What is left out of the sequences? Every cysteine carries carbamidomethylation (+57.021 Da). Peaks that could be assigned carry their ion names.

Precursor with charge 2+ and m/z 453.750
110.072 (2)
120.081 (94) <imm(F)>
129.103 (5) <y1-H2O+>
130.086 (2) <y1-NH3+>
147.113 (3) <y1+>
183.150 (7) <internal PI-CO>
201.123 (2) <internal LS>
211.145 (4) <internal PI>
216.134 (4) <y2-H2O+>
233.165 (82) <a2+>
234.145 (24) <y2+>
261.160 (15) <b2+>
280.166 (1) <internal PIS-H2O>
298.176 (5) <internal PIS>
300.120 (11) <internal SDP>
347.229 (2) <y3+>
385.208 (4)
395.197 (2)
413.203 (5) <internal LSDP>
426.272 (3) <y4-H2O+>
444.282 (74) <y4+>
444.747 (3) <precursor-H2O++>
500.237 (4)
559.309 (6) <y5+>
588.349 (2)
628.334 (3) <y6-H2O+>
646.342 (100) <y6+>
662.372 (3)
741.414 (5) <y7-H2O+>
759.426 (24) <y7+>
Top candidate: FLSDPISK - 0.99
PTMs: none | Molecular formula: C42H67N9O13 | Backbone bonds with an ion: 7 of 7 | Protein match: TraB domain-containing protein (TRABD, Q9H4I3) | Position in protein: 218-225 | Taxon: Homo sapiens | Measured neutral mass: 905.485 Da | Stretches of unproven order: none

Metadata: The origin of the sample is Homo sapiens. Fragmentation by HCD.